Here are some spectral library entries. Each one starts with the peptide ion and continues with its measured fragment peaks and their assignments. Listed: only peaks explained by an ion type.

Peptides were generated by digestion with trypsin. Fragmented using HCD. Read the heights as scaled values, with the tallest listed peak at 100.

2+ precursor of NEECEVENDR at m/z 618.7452
-----
87.056 | 28 a1
88.040 | 50 imm. D
102.056 | 68 imm. E
112.087 | 6 imm. R-NH3
158.092 | 7 y1-NH3
175.119 | 73 y1
201.122 | 7 internal EV-CO
205.064 | 3 internal EC-CO
215.047 | 6 internal EC-H2O
216.098 | 86 a2
226.082 | 47 b2-H2O
227.065 | 16 b2-NH3
229.118 | 6 internal EV
231.096 | 4 internal EE-CO
233.059 | 13 internal EC
241.082 | 8 internal EE-H2O
244.093 | 74 b2
259.092 | 4 internal EE
290.144 | 5 y2
344.089 | 12 internal EEC-H2O
355.122 | 4 b3-H2O
356.109 | 11 b3-NH3
362.100 | 7 internal EEC
373.136 | 27 b3
387.162 | 8 y3-NH3
404.190 | 35 y3
459.116 | 5 b4-NH3
476.143 | 5 b4
515.217 | 8 y4-H2O
516.204 | 6 y4-NH3
533.232 | 62 y4
632.300 | 62 y5
743.331 | 10 y6-H2O
761.345 | 32 y6
847.318 | 5 y7-NH3
864.352 | 100 y7
975.386 | 22 y8-H2O
993.396 | 92 y8
-----
Match probability: 99%

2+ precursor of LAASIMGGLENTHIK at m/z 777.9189
-----
110.072 | 6 imm. H
129.103 | 8 y1-H2O
130.087 | 6 y1-NH3
147.113 | 13 y1
157.134 | 55 a2
159.077 | 7 internal AS
173.129 | 13 internal SI-CO
185.129 | 98 b2
201.124 | 14 internal SI
215.139 | 13 internal LE-CO
243.135 | 8 internal LE
251.150 | 6 internal HI
254.151 | 20 internal ASI-H2O
256.166 | 22 b3
260.198 | 6 y2
272.162 | 10 internal ASI
300.156 | 9 internal GLE
315.205 | 8 a4
325.188 | 56 b4-H2O
343.198 | 31 b4
397.256 | 14 y3
428.289 | 9 a5
438.277 | 14 b5-H2O
456.282 | 8 b5
498.308 | 12 y4
550.282 | 6 y10 2+
569.310 | 7 b6-H2O
612.348 | 13 y5
741.387 | 14 y6
854.476 | 6 y7
911.496 | 22 y8
968.517 | 96 y9
1099.556 | 100 y10
1212.648 | 19 y11
1299.683 | 11 y12
-----
Match probability: 99%

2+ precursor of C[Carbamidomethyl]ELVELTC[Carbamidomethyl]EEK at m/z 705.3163
-----
102.056 | 9 imm. E
129.102 | 19 y1-H2O
130.087 | 8 y1-NH3
133.043 | 26 a1
147.113 | 13 y1
185.165 | 7 internal LV-CO
197.129 | 3 internal LT-H2O
201.123 | 13 internal VE-CO
213.160 | 5 internal LV
215.139 | 5 internal LT
229.119 | 10 internal VE
243.134 | 3 internal EL
258.145 | 7 y2-H2O
259.092 | 3 internal EE
262.086 | 58 a2
272.071 | 5 b2-H2O
276.156 | 6 y2
290.081 | 100 b2
342.204 | 6 internal ELV
375.169 | 7 a3
385.154 | 5 b3-H2O
387.188 | 7 y3-H2O
391.129 | 6 internal TC[Carbamidomethyl]E
403.165 | 53 b3
405.198 | 5 y3
419.122 | 6 internal C[Carbamidomethyl]EE
474.237 | 4 a4
502.234 | 5 b4
520.174 | 4 internal TC[Carbamidomethyl]EE
565.228 | 16 y4
631.270 | 6 b5
666.278 | 21 y5
696.312 | 3 prec-H2O 2+
779.360 | 18 y6
890.396 | 7 y7-H2O
908.402 | 41 y7
1007.470 | 29 y8
1120.556 | 20 y9
-----
Match probability: 99%

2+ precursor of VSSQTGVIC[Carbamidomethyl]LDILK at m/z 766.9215
-----
129.103 | 57 y1-H2O
130.087 | 49 y1-NH3
133.043 | 15 imm. C(cam)
147.113 | 96 y1
159.113 | 36 a2
169.098 | 25 b2-H2O
187.108 | 73 b2
256.130 | 26 b3-H2O
258.145 | 24 internal TGV
260.198 | 64 y2
303.130 | 17 internal SSQ
373.281 | 31 y3
389.149 | 45 internal C[Carbamidomethyl]LD
488.305 | 32 y4
502.236 | 32 internal IC[Carbamidomethyl]LD
542.264 | 16 b6-H2O
601.393 | 20 y5
621.349 | 19 y11-H2O 2+
761.421 | 62 y6
874.516 | 88 y7
973.565 | 20 y8
1030.597 | 100 y9
1131.644 | 73 y10
-----
Match probability: 99%